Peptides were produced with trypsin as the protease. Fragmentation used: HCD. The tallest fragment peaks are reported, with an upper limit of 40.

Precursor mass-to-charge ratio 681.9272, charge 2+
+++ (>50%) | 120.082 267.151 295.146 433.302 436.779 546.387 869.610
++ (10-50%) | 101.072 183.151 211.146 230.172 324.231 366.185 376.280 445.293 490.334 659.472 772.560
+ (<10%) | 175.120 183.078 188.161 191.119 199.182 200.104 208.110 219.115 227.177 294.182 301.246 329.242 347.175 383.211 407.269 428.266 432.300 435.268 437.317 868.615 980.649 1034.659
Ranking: {"FFAQPILLGK[TMT6plex]": "99%"}
Modifications: a TMT 6/10/11-plex tag on K10
Chemical formula: C65[13C]4H108N13[15N]O14
Error: +9.1 ppm
Explained intensity: 81%
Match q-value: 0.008
Order not fixed by the main ion series: none
Ions assigned: imm. Q (101.07), imm. F (120.08), int. PI-CO (183.15), int. FA-CO (191.12), int. IL-CO (199.18), int. AQ (200.10), int. PI (211.15), int. FA (219.12), int. IL (227.18), tag ion (230.17), a2 (267.15), b2 (295.15), int. PIL (324.23), int. FAQ (347.18), b3 (366.19), y1 (376.28), y2 (433.30), int. PILL (437.32), y3 (546.39), y4 (659.47), y5 (772.56), y6 (869.61), y7-NH3 (980.65)